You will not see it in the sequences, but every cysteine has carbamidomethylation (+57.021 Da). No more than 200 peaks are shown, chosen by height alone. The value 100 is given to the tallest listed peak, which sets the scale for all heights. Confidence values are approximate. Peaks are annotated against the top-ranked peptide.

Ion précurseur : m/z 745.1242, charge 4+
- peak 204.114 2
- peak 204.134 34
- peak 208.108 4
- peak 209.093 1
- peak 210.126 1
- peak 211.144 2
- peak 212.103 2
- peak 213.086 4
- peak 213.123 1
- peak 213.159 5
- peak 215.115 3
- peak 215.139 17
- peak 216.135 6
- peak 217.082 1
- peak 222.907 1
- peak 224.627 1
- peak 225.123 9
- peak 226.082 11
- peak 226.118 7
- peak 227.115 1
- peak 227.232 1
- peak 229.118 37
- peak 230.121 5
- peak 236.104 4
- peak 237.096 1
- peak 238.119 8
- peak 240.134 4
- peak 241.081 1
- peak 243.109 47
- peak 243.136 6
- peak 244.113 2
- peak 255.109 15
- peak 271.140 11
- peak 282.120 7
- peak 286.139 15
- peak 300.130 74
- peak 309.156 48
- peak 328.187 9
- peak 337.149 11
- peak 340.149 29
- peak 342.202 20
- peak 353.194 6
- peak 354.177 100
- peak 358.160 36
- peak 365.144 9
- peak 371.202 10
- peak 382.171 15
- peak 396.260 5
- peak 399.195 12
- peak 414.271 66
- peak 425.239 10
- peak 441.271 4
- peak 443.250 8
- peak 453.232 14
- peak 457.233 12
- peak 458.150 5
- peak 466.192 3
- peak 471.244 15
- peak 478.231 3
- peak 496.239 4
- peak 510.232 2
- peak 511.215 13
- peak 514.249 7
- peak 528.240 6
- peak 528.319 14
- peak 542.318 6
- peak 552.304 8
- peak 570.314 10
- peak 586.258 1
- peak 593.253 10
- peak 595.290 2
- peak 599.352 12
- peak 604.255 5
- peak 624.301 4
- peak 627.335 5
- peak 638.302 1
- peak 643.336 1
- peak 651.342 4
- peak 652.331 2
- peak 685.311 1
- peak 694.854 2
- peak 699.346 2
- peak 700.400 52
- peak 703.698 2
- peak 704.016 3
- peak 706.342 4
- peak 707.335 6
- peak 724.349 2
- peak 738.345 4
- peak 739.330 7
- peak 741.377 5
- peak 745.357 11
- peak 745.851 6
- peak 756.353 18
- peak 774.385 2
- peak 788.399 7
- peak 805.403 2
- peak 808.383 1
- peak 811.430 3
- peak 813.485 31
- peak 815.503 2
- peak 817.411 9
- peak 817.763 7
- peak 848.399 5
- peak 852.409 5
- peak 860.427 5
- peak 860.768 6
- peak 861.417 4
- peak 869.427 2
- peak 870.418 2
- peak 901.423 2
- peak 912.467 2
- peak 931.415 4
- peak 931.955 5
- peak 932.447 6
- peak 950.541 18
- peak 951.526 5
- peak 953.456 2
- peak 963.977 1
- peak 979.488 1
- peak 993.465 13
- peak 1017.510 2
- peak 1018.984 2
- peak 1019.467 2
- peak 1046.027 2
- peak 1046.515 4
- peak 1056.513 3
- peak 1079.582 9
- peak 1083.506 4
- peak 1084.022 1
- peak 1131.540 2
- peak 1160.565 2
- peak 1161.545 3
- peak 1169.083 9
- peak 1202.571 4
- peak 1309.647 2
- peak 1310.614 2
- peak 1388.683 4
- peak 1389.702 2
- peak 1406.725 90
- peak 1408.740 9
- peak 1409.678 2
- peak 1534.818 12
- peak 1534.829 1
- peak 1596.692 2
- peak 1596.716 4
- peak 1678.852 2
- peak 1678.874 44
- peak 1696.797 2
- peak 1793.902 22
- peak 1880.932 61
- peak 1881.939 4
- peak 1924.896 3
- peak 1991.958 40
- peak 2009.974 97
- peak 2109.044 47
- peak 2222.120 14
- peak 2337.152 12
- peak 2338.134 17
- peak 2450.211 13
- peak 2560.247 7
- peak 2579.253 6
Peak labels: no ion series assigned
Peptide matches: not identified

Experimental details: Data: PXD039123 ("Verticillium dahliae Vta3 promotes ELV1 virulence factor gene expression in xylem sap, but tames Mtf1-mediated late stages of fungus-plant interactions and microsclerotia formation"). Sample source (organism): Verticillium dahliae JR2. Conditions of this sample: strain: JR2; material: mycelium; medium: potato dextrose medium; time: 5 days growth; extract: GFP-Trap pull-down eluate. Enzyme: trypsin. Acquisition was done on Q Exactive HF. Fragment peaks have been charge-reduced to 1+ wherever their charge could be determined.